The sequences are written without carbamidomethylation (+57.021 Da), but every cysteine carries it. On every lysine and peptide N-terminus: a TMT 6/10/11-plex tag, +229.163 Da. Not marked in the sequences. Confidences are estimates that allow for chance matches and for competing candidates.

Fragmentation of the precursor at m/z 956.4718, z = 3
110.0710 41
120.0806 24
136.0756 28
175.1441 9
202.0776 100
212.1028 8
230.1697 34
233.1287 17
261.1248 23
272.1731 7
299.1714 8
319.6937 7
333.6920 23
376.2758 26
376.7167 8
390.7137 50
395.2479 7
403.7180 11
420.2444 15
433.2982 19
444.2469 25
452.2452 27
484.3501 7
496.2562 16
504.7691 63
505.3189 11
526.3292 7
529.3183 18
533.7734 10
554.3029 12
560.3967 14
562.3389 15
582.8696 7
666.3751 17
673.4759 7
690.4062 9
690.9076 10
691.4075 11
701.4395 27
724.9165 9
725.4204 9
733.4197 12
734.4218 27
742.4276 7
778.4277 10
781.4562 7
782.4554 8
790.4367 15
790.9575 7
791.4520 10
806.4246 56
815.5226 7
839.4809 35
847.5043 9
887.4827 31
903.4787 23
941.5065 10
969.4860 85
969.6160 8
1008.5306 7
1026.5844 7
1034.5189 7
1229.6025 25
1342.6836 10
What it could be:
  SVFGGEYPYIGTFGEM(ox)PPMEGK (confidence 0.90)
Elemental formula: C126[13C]8H197N25[15N]2O38S2 | Mass error: -1.0 ppm | Explained intensity: 34% | Backbone bonds with an ion: 10 of 21 | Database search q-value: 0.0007 | Precursor neutral mass: 2866.394 Da
Fragment matches: immonium F (120.0806); immonium Y (136.0756); cleaved tag (230.1697); y1 (376.2758); y2 (433.2982); y6^2+ (444.2469); y3 (562.3389); a6 (778.4277); y5 (790.4367); b6 (806.4246); y6 (887.4827); b7 (969.4860); y7 (1034.5189); b9 (1229.6025); b10 (1342.6836)

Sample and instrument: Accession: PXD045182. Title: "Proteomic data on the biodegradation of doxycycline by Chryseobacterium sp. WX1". Origin (species): Chryseobacterium sp. P567. Enzyme used for proteolysis: trypsin. Instrument: Orbitrap Exploris 480, HCD.